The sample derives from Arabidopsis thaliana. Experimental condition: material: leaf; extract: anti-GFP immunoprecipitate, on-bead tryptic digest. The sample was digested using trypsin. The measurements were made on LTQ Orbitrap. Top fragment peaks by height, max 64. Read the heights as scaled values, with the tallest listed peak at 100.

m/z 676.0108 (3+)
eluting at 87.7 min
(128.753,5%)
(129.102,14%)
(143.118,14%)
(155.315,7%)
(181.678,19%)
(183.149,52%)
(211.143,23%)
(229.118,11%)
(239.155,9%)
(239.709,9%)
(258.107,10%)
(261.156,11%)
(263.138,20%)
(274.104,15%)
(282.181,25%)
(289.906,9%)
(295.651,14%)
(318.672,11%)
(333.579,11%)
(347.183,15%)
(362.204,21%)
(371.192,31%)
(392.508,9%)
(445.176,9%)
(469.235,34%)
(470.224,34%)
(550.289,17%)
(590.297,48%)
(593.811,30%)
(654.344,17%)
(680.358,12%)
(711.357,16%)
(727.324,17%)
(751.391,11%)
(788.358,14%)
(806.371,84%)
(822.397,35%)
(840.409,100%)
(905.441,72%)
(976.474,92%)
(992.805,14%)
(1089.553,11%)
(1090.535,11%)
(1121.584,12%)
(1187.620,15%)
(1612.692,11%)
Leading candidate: QELPVSGEPLAVESPMTNK - 99%
Formula: C87H144N22O31S
Monoisotopic mass: 2025.0089 Da
Precursor error: +0.8 ppm
Share of listed intensity explained: 74%
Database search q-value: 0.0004
Residues whose order the peaks leave open: Q1-E2, P4-S6, G7-E8, E13-S14, P15-M16, N18-K19
What each peak is:
129.102: y1-H2O+
183.149: int(LP-CO)
211.143: int(LP)
229.118: int(VE)
258.107: b2+
261.156: y2+
274.104: int(SGE)
282.181: int(PLA)
295.651: y5++
362.204: y3+
371.192: b3+
445.176: int(ESPM)
470.224: int(PVSGE)
550.289: b5-NH3+
590.297: y5+
593.811: y11++
654.344: b6+
788.358: y7-H2O+
806.371: y7+
822.397: b8-H2O+
840.409: b8+
905.441: y8+
976.474: y9+
1089.553: y10+
1121.584: b11+